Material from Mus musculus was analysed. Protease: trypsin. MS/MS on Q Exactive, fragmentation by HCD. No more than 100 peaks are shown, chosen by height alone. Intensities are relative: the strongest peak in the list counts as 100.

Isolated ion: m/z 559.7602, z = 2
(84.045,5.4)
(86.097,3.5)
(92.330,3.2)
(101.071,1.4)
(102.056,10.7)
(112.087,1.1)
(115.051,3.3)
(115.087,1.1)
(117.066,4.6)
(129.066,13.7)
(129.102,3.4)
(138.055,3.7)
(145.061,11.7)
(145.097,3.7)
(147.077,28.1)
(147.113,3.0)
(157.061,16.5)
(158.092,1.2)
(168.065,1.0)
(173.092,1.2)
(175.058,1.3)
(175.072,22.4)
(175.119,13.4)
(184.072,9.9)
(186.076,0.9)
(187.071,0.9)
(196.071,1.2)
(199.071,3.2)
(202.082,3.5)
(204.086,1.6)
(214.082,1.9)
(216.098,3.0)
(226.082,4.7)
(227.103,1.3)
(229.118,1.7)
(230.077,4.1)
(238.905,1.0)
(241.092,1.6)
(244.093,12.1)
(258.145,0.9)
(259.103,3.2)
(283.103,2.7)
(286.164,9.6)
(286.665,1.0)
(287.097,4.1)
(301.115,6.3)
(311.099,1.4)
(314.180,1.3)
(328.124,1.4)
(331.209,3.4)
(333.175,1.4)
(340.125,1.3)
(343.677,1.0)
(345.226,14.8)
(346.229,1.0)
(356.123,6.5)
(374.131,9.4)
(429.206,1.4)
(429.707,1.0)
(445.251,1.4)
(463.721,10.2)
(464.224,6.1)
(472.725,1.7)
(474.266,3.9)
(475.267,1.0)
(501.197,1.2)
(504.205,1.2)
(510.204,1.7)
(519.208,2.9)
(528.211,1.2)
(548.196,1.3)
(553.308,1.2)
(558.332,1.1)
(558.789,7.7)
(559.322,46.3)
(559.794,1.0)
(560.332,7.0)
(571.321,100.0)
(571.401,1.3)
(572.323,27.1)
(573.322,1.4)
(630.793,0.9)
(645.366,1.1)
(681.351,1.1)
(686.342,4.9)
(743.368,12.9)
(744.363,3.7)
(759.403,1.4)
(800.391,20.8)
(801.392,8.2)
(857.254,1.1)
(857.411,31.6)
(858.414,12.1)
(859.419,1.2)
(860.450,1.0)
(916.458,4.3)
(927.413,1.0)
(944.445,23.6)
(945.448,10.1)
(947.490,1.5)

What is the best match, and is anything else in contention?
SSSGGGDPEGLR
Conf.: 0.99

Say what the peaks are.
| m/z | ion |
|---|---|
| 571.321 | y5 |
| 857.411 | y9 |
| 147.077 | a2 |
| 572.323 | y5 M+1 |
| 944.445 | y10 |
| 175.072 | b2 |
| 800.391 | y8 |
| 157.061 | b2-H2O |
| 345.226 | y3 |
| 175.119 | y1 |
| 743.368 | y7 |
| 858.414 | y9 M+1 |
| 244.093 | b3-H2O |
| 145.061 | int. SG |
| 102.056 | immonium E |
| 463.721 | y10-H2O(2+) |
| 945.448 | y10 M+1 |
| 184.072 | int. SGG-H2O |
| 801.392 | y8 M+1 |
| 301.115 | b4-H2O |
| 464.224 | y10-H2O(2+) M+1 |
| 84.045 | immonium E-H2O |
| 686.342 | y6 |
| 117.066 | int. SG-CO |
| 230.077 | int. GGD |
| 287.097 | int. GGGD |
| 474.266 | y4 |
| 202.082 | int. SGG |
| 86.097 | immonium L/I |
| 115.051 | int. GG |
| 259.103 | int. SGGG |
| 472.725 | y10(2+) |
| 429.206 | y9(2+) |
| 573.322 | y5 M+2 |
| 548.196 | b7 |
| 227.103 | int. PE |
| 158.092 | y1-NH3 |
| 553.308 | y5-H2O |
| 859.419 | y9 M+2 |
| 112.087 | immonium R-NH3 |
| 343.677 | y6(2+) |
| 475.267 | y4 M+1 |
| 927.413 | y10-NH3 |
| 346.229 | y3 M+1 |
| 429.707 | y9(2+) M+1 |
| 187.071 | int. EG |

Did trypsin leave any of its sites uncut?
It has none.

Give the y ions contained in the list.
y1, y3, y4, y5, y6, y7, y8, y9 and y10.

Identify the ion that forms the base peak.
Assignment for m/z 571.321: y5, i.e. the last 5 residues (PEGLR), charge 1+.